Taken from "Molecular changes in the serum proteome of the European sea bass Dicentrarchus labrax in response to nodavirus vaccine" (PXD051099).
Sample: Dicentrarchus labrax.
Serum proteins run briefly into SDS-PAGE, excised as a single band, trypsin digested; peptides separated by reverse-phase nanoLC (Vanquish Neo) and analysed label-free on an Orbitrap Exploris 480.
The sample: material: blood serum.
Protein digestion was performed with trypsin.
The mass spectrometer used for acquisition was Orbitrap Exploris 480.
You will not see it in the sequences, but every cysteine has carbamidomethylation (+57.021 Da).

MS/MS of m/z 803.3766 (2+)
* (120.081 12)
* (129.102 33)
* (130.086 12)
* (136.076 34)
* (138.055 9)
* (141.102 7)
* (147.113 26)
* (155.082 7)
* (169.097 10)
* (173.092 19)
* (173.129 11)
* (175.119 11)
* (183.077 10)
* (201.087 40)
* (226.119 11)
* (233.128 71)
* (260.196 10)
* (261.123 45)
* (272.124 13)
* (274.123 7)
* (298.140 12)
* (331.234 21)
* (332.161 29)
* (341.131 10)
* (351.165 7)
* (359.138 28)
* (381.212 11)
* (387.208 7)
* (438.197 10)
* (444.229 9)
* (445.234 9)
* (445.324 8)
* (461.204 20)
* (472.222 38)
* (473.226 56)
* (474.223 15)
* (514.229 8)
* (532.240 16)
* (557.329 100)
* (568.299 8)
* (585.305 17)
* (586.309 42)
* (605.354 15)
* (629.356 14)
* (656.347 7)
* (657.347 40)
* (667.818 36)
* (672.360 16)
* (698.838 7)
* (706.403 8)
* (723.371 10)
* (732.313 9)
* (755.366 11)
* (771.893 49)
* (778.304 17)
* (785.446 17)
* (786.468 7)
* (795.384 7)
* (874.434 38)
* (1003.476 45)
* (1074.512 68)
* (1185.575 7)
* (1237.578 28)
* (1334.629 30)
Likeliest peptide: EAAPYAEAMDPEALK
Reliability: confident, 99%
Molecular formula: C70H108N16O25S | Explained intensity: 60% | Bonds covered: 11 of 14 | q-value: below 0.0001 | Measured neutral mass: 1604.739 Da | Residues whose order the peaks leave open: E1-A2, A8-M9, P11-E12
Interpreted peaks: 129.102 = y1-H2O, 130.086 = y1-NH3, 136.076 = Imm-Y, 141.102 = internal-AP-CO, 147.113 = y1, 169.097 = internal-AP, 173.092 = a2, 183.077 = b2-H2O, 201.087 = b2, 233.128 = internal-PY-CO, 260.196 = y2, 261.123 = internal-PY, 272.124 = b3, 298.140 = internal-PEA, 331.234 = y3, 332.161 = internal-APY, 351.165 = b4-H2O, 461.204 = internal-PYAE, 514.229 = b5-H2O, 532.240 = b5, 557.329 = y5, 667.818 = y12++, 672.360 = y6, 732.313 = b7, 874.434 = y8, 1003.476 = y9, 1074.512 = y10, 1237.578 = y11, 1334.629 = y12